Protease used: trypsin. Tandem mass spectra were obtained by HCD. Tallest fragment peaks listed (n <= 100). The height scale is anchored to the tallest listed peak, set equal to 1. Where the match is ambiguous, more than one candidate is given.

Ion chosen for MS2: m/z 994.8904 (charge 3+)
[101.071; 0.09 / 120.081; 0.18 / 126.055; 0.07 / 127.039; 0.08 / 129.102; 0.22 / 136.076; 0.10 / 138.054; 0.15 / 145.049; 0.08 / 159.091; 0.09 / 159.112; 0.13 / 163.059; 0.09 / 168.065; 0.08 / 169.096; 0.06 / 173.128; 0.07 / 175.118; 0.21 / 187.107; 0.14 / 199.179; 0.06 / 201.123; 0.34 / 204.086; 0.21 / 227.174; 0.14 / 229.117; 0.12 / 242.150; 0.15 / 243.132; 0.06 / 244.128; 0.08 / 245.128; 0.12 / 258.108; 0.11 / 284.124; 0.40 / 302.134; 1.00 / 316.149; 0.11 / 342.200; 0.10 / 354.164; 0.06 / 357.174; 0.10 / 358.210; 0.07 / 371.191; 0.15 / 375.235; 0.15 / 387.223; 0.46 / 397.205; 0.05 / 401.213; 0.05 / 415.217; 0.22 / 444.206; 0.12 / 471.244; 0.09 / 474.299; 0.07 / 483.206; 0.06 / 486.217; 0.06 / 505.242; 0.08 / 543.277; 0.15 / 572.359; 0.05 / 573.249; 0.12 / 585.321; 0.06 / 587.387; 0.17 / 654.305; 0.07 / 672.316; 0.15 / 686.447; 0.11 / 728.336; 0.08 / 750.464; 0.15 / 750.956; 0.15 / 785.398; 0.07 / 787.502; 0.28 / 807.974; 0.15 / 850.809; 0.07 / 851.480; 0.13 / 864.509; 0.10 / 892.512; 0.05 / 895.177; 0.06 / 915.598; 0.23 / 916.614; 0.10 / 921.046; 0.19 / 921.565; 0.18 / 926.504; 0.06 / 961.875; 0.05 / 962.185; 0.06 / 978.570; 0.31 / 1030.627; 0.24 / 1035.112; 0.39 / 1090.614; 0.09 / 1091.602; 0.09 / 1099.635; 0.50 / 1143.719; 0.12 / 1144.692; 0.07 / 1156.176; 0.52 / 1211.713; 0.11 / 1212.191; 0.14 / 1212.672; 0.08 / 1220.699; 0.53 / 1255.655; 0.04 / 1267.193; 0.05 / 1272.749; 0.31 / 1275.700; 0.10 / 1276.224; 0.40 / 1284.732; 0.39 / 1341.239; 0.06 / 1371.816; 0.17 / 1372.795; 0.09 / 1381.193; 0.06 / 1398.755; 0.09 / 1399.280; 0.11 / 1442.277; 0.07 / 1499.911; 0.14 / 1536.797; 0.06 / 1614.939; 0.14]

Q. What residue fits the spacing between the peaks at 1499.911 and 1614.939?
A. For a gap of 115.028, the match is aspartate (D), with residue mass 115.027.

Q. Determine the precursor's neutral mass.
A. Computed: 2981.649 Da. Method: (m/z − 1.00728) × 3.

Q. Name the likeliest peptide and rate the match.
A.
1. VSDIQELELDLIDKVEIDKTVLVTVR 0.99

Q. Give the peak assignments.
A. 302.13 = b3, 1220.70 = y21++, 1156.18 = y20++, 1099.64 = y19++, 387.22 = a4, 1276.22 = y22-NH3++, 284.12 = b3-H2O, 1284.73 = y22++, 1035.11 = y18++, 201.12 = internal TV, 978.57 = y17++, 1272.75 = y11, 787.50 = y7, 1030.63 = y9, 915.60 = y8, 415.22 = b4, 175.12 = y1, 587.39 = y5, 1371.82 = y12, 750.46 = y13++, 543.28 = b5, 672.32 = b6, 371.19 = internal IQE, 375.24 = y3, 807.97 = y14++, 242.15 = internal IQ, 1212.19 = y21-NH3++, 227.17 = internal LI, 187.11 = b2, 1614.94 = y14, 1499.91 = y13, 159.11 = a2, 444.21 = internal SDIQ, 1143.72 = y10, 229.12 = internal DI, 258.11 = internal QE, 686.45 = y6, 316.15 = internal SDI, 357.17 = internal DIQ, 864.51 = y15++, 342.20 = internal LDL, 471.24 = internal LELD, 101.07 = immonium Q, 244.13 = internal DK, 358.21 = y3-NH3, 474.30 = y4, 785.40 = b7, 654.31 = b6-H2O, 173.13 = internal TV-CO, 199.18 = internal LI-CO, 243.13 = internal EL, 486.22 = internal DIQE, 169.10 = b2-H2O, 397.21 = b4-H2O, 572.36 = y10++

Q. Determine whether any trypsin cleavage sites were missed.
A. Missed cleavages: 2; C-terminal to K14 and K19.

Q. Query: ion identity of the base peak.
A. The peak at m/z 302.134 is assigned to b3, which represents the first 3 residues (VSD), charge 1+.

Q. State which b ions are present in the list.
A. b2, b3, b4, b5, b6 and b7.

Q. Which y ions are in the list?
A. y1, y3, y4, y5, y6, y7, y8, y9, y10, y11, y12, y13, y14, y15, y17, y18, y19, y20, y21 and y22.